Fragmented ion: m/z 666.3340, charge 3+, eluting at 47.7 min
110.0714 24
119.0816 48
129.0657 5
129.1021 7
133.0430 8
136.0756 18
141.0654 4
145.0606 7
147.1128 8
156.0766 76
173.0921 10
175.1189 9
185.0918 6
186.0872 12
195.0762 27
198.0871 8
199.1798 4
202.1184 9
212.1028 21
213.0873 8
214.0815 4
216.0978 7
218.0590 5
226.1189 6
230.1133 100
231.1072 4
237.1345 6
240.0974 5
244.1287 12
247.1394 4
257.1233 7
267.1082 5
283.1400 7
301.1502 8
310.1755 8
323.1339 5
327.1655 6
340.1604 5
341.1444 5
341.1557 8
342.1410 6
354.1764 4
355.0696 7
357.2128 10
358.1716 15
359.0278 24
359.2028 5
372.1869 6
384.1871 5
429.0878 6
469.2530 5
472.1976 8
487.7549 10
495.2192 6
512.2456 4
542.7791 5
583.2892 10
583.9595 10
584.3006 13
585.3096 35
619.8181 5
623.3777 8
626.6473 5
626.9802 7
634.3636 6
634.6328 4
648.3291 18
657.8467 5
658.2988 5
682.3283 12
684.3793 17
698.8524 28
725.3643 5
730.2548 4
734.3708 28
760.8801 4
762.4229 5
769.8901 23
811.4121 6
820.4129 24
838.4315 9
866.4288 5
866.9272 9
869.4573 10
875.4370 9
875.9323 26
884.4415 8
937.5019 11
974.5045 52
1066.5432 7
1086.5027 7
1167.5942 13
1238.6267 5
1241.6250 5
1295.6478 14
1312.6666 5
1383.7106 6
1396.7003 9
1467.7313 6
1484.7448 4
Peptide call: TQQTAATGATEVRPLMGQH (99%)
Calculated mass: 1995.9796 Da; Explained intensity: 55%; Cleavages seen: 15 of 18; From protein: Uncharacterized protein (A0A0F7SUE9); Position in protein: 153-171; Order not shown by the fragments: T1-Q2, P14-L15, G17-Q18
Matched peaks:
230.1133	b2
156.0766	y1
698.8524	y13++
734.3708	y14++
875.9323	y17-NH3++
820.4129	y16++
110.0714	imm. H
769.8901	y15++
212.1028	b2-H2O
648.3291	y12++
358.1716	b3
1295.6478	y12
1167.5942	y10
584.3006	y10++
682.3283	y6
244.1287	internal-TAA
186.0872	internal-GQ
937.5019	y8
173.0921	internal-TA
838.4315	y7
202.1184	a2
1396.7003	y13
875.4370	y17-H2O++
341.1557	y3
884.4415	y17++
472.1976	y4
301.1502	internal-QTA
213.0873	b2-NH3
283.1400	internal-QTA-H2O
257.1233	internal-QQ
1066.5432	y9
372.1869	internal-QTAA
1467.7313	y14
811.4121	y16-H2O++
226.1189	internal-TAA-H2O
341.1444	b3-NH3
619.8181	y11++
725.3643	y14-H2O++
469.2530	y8++
1238.6267	y11
267.1082	y2-NH3
129.0657	internal-GA
340.1604	b3-H2O
760.8801	y15-H2O++
512.2456	b5-H2O

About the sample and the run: Organism: Phaffia rhodozyma. Conditions of this sample: strain: CBS 6938; material: cells; time: 12 h culture; extract: K-ε-GG ubiquitin remnant peptide enrichment. Proteolysis: trypsin. Fragmentation: HCD; instrument: Q Exactive HF-X.